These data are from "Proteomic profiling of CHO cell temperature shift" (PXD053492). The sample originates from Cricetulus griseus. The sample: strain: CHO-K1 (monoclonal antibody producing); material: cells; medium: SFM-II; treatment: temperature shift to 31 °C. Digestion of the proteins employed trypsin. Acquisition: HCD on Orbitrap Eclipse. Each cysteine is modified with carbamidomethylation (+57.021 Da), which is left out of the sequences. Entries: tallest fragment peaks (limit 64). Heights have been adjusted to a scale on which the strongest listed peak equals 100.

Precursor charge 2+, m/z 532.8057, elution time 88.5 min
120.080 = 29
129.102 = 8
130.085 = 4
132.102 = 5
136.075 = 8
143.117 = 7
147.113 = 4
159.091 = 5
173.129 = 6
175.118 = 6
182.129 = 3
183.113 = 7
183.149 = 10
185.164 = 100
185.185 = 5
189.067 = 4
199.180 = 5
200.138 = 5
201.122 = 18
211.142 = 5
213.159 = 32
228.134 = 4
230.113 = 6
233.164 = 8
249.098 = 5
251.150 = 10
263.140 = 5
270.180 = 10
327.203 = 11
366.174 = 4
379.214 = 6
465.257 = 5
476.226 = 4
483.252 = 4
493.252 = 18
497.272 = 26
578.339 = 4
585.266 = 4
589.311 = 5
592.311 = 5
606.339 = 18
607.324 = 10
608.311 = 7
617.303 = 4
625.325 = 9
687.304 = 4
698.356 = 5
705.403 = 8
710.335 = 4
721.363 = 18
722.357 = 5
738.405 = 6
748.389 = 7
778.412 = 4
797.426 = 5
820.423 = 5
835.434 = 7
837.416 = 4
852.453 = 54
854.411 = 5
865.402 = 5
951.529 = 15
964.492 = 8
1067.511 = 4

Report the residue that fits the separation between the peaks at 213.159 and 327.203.
The separation is 114.044, consistent with asparagine (N) at residue mass 114.043.

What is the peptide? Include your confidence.
LVNLQHLDL
Confidence: 99%

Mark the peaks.
185.164 a2+
852.453 y7+
213.159 b2+
497.272 y4+
493.252 internal-NLQH
951.529 y8+
327.203 b3+
607.324 y5-H2O+
251.150 internal-HL
625.325 y5+
705.403 b6+
608.311 y5-NH3+
835.434 y7-NH3+
738.405 y6+
200.138 internal-NL-CO
132.102 y1+
228.134 internal-NL
366.174 internal-HLD

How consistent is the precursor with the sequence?
The deviation from the calculated m/z of 532.8086 is -5.4 ppm.